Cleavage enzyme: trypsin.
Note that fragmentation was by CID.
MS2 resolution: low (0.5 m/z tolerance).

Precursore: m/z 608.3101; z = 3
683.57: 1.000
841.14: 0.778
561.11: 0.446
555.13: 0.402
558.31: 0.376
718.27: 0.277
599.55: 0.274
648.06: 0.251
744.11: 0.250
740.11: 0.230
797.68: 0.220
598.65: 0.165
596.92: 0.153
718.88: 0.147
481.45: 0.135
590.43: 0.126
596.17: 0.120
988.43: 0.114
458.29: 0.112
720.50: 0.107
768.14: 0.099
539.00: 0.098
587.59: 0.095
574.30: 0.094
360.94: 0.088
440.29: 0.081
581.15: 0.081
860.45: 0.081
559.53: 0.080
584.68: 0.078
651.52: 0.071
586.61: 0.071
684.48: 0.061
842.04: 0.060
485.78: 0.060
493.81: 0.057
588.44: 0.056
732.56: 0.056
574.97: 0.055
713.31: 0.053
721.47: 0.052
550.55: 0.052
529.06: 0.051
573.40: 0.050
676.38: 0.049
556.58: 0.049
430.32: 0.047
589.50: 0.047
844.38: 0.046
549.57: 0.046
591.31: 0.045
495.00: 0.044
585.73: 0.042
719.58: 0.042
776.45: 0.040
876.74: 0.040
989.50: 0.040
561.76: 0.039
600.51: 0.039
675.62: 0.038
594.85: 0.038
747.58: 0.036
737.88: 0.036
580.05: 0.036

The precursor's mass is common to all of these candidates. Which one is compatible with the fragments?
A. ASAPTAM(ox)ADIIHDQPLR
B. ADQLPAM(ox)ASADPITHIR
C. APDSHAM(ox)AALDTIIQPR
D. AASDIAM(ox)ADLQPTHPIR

D, which is AASDIAM(ox)ADLQPTHPIR.

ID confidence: almost certain
Fragment assignments:
  683.57 y12^2+
  841.14 y15^2+
  561.11 y15^3+
  648.06 y11^2+
  740.11 y13^2+
  797.68 y14^2+
  481.45 y8^2+
  458.29 b5
  720.50 y6
  539.00 y9^2+
  574.30 y10^2+
  360.94 y6^2+
  440.29 b5-H2O
  721.47 y6 iso1
  676.38 b7